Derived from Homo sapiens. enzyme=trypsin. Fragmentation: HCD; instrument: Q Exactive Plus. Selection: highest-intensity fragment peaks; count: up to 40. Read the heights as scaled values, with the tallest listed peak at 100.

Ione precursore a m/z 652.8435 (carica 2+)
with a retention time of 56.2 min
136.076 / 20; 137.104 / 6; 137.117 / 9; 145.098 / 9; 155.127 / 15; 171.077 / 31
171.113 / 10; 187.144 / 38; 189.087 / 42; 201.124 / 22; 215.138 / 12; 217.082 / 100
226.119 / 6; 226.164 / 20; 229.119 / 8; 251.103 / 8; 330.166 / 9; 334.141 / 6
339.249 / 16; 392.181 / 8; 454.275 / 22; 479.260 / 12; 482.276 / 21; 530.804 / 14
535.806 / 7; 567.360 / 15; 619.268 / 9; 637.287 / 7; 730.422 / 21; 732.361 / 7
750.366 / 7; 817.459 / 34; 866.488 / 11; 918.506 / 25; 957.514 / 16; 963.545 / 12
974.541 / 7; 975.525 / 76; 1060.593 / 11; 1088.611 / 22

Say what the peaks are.
136.076 → imm. Y
137.117 → y1-18
155.127 → y1
171.113 → internal LG
189.087 → a2
201.124 → internal DL-28
217.082 → b2
226.164 → y2
229.119 → internal DL
251.103 → internal SY
330.166 → b3
339.249 → y3
392.181 → internal YLD
454.275 → y4
479.260 → y9-18^2
535.806 → y10-18^2
567.360 → y5
730.422 → y6
817.459 → y7
918.506 → y8
957.514 → y9-18
975.525 → y9
1088.611 → y10

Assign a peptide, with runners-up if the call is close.
#1 TDLGTSYLDIAK[Label:13C(6)15N(2)] [99%]

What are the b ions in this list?
b2 and b3.